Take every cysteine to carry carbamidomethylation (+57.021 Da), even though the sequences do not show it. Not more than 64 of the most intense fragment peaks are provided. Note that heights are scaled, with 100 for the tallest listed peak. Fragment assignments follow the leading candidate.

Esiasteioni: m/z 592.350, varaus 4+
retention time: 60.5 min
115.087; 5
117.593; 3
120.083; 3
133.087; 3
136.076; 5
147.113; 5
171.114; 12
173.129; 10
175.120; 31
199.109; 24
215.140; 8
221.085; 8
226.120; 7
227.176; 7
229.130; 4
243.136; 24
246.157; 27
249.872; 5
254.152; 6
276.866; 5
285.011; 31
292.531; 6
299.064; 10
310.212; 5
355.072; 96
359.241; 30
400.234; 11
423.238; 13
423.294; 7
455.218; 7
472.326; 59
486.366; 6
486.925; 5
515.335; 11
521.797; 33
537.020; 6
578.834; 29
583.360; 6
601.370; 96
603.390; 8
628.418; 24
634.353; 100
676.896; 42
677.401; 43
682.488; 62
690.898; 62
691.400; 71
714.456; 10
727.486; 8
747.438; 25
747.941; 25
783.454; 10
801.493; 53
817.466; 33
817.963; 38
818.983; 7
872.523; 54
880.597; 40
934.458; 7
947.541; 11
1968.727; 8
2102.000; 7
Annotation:
y1 +R: 175.120
y2 +A: 246.157
y3 +L: 359.241
y4 +L: 472.326
y5 +E: 601.370
y6 +I: 714.456
y7 +S: 801.493
y8 +A: 872.523
b3 +KRD: 400.234
b5³⁺ +ER: 229.130
b8²⁺ +PLF: 521.797
b10²⁺ +PQ: 634.353
b10³⁺: 423.238
b11²⁺ +I: 690.898
b12²⁺ +L: 747.438
b16²⁺: 947.541
y5-H2O: 583.360
b14-H2O²⁺: 817.466
b14-NH3²⁺: 817.963
IE-CO internal: 215.140
PQ internal: 226.120
IL internal: 227.176
IE internal: 243.136
imm(F): 120.083
b11²⁺+i: 691.400
b12²⁺+i: 747.941
Interpretation: KRDERPLFPQILASIELLAR at M+1 (prob. 90%)
Mods: none
Elemental formula: C107H181N31O29
Explained intensity: 59%
Protein match: Serine/threonine-protein kinase B-raf (BRAF, P15056)
Measured neutral mass: 2365.371 Da (M+1 peak)
Order taken from the database: K1-D3, E4-R5, P6-F8, P9-Q10

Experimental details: The sample under study is from Homo sapiens. The proteins were cleaved with trypsin. MS2 fragmentation method: HCD.